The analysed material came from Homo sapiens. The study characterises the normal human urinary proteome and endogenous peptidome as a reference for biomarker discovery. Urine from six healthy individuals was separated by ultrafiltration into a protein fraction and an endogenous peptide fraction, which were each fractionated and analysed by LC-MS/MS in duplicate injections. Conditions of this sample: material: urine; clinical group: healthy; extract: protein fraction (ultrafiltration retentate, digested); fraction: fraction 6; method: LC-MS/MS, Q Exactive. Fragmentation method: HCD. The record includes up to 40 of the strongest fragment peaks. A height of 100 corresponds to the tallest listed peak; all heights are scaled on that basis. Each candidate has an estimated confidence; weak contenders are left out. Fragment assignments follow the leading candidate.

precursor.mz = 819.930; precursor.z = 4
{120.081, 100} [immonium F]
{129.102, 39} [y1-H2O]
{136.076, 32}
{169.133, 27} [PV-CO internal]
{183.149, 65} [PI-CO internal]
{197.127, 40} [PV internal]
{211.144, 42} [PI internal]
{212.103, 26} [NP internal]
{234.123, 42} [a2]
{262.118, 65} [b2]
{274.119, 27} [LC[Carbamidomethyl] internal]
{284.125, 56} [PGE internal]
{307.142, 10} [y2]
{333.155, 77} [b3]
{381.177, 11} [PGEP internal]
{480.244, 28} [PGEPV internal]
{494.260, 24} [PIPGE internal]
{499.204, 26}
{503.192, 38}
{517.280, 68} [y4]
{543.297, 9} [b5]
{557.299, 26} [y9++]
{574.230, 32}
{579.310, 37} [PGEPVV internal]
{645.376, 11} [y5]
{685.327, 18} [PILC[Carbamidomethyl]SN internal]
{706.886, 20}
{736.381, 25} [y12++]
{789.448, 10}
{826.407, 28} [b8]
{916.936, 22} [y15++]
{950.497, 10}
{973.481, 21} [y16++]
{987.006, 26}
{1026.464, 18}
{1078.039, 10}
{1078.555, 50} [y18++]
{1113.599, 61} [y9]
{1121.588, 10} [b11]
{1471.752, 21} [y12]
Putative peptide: NFAPIPGEPVVPILC[Carbamidomethyl]SNPNFPEELKPLC[Carbamidomethyl]K
How sure: strong, 90%
Mods: carbamidomethylation on C15 and carbamidomethylation on C28 | Chemical formula: C150H234N36O42S2 | Matched intensity: 83% | Bond coverage: 12 of 28 | Precursor neutral mass: 3275.691 Da | Order taken from the database: N1-F2, P4-I5, P6-E8, P9-V11, P12-I13, C15-N17, P18-F20, P21-L24, P26-L27, C28-K29